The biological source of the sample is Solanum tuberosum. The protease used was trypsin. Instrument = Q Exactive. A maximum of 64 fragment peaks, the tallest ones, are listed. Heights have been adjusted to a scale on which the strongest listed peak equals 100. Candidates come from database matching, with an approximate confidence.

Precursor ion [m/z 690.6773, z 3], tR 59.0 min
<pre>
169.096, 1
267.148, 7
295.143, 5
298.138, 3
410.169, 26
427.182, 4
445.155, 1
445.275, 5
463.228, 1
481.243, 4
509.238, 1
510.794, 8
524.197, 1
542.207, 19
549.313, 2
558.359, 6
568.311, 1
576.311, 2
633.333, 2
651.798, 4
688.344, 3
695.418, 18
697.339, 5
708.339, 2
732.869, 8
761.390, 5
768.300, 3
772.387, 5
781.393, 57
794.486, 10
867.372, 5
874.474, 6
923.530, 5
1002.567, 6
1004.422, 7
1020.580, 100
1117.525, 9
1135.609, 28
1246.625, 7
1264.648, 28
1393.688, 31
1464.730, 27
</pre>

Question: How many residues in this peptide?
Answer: Residue count: 18.

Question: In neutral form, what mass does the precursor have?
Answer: It is 2069.010 Da, since (m/z − 1.00728) × 3 gives that value.

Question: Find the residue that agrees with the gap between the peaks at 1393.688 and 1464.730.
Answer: The gap equals 71.042 and corresponds to alanine (A), which has a residue mass of 71.037.

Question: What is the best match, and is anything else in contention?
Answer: FFDVPAEEDPEVHLGQLK
Assignment confidence: confident, 99%

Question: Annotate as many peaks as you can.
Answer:
y9 1020.58
y14++ 781.39
y12 1393.69
y10 1135.61
y11 1264.65
y13 1464.73
b3 410.17
PAEED internal 542.21
y6 695.42
y7 794.49
y13++ 732.87
y9++ 510.79
a2 267.15
y5 558.36
y9-H2O 1002.57
y4 445.28
y14-H2O++ 772.39
b2 295.14
y8 923.53
a4 481.24
PAEE internal 427.18
PAE internal 298.14
y12-H2O++ 688.34
PEVHL internal 576.31
PEVHLG internal 633.33
PEVH internal 463.23
y10++ 568.31
PA internal 169.10
AEED internal 445.16
b4 509.24

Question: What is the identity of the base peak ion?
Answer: Peak m/z 1020.580 -> y9: the last 9 residues (PEVHLGQLK), charge 1+.

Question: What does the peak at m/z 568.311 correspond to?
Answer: At m/z 568.311: y10++, corresponding to the last 10 residues (DPEVHLGQLK), charge 2+.

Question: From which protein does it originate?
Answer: non-specific serine/threonine protein kinase (M1CMS0), residues 280 to 297; number of other genes with the same peptide: 9.

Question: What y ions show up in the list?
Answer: y4, y5, y6, y7, y8, y9, y10, y11, y12, y13 and y14.